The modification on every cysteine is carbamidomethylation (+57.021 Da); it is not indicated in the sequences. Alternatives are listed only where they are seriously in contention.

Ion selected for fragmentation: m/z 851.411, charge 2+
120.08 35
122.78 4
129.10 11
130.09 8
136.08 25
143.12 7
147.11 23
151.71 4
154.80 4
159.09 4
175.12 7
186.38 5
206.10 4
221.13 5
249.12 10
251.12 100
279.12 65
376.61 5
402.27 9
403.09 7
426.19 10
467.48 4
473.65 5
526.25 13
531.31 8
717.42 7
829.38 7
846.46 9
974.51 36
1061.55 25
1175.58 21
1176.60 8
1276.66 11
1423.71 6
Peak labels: 147.11 y1 | 402.27 y4 | 531.31 y5 | 717.42 y7 | 846.46 y8 | 974.51 y10 | 1061.55 y11 | 1175.58 y12 | 1276.66 y13 | 1423.71 y14 | 279.12 b2 | 426.19 b3 | 129.10 y1-H2O | 130.09 y1-NH3 | 251.12 a2 | 221.13 internal-FT-CO | 249.12 internal-FT | 120.08 imm(F)
Leading candidate: MFFTNSGAESVEAALK
Confidence: 99%
Modified residues: none | Formula: C75H116N18O25S | Calculated mass: 1700.8080 Da | Backbone bonds with an ion: 10 of 15 | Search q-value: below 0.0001 | Precursor neutral mass: 1700.807 Da | Residues whose order the peaks leave open: M1-F2, G7-A8, S10-V11, A13-L15

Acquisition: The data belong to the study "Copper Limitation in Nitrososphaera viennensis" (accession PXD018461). Sample species: Nitrososphaera viennensis EN76. Sample details: strain: EN76; material: cells; treatment: copper limitation (TETA chelator); time: 13 days; extract: TRIzol protein extract. The protein sample was treated with trypsin for digestion. Note that the instrument was Q Exactive Plus. The software merged each recognised isotope cluster into one peak at charge 1.